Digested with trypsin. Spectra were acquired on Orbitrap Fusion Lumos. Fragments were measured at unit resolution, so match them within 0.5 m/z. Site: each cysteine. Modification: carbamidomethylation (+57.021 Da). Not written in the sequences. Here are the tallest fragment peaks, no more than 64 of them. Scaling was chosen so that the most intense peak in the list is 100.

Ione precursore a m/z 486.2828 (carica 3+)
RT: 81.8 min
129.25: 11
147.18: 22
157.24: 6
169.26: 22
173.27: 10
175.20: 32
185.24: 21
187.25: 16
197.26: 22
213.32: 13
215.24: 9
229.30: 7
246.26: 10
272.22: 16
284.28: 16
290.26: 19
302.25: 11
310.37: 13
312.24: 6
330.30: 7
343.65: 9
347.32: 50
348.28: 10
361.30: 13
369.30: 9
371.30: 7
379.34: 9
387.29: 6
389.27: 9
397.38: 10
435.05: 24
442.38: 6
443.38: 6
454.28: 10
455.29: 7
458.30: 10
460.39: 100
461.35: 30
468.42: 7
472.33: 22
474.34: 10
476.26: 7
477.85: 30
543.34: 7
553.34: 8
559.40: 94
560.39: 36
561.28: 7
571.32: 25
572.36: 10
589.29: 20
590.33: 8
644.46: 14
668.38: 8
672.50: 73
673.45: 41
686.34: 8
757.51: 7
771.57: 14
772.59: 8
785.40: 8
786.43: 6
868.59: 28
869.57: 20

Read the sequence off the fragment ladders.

A neutral mass of 1455.827 Da follows from the precursor at m/z 486.2828 with charge 3+.

y series from the C-terminal end, starting value H2O + H+ (19.018):
y1 175.20: +156.18 = R
y2 246.26: +71.06 = A
y3 347.32: +101.06 = T
y4 460.39: +113.07 = L/I
y5 559.40: +99.01 = V
y6 672.50: +113.10 = L/I
y7 771.57: +99.07 = V
y8 868.59: +97.02 = P
What remains between the final y ion and the whole peptide (MH+)? 588.24 = an unresolved gap

b ladder as read from the N-terminus, with a proton (1.007) as the base:
b? 290.26: +289.25 = possibly C(+57.02) + E (order not shown)
b? 389.27: +99.01 = V
b? 476.26: +86.99 = S
b? 589.29: +113.03 = L/I
b? 686.34: +97.05 = P
b? 785.40: +99.06 = V

The steps fix (289.25 Da)VSLPVLVLTAR, where a mass stands for residues that they leave open. L = Leu or Ile.

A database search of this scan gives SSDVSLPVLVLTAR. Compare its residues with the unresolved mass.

289.25 = SSD (calculated 289.091)
The whole peptide comes to 1455.830 Da, against 1455.827 measured.

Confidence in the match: 99%
Ions assigned:
| m/z | ion |
|---|---|
| 147.18 | a2 |
| 175.20 | y1 |
| 246.26 | y2 |
| 290.26 | b3 |
| 330.30 | y3-NH3 |
| 343.65 | b7 2+ |
| 347.32 | y3 |
| 371.30 | b4-H2O |
| 389.27 | b4 |
| 435.05 | y8 2+ |
| 442.38 | y4-H2O |
| 443.38 | y4-NH3 |
| 458.30 | b5-H2O |
| 460.39 | y4 |
| 461.35 | y4 isotope |
| 476.26 | b5 |
| 559.40 | y5 |
| 560.39 | y5 isotope |
| 571.32 | b6-H2O |
| 572.36 | b6-H2O isotope |
| 589.29 | b6 |
| 590.33 | b6 isotope |
| 668.38 | b7-H2O |
| 672.50 | y6 |
| 673.45 | y6 isotope |
| 686.34 | b7 |
| 771.57 | y7 |
| 772.59 | y7 isotope |
| 785.40 | b8 |
| 868.59 | y8 |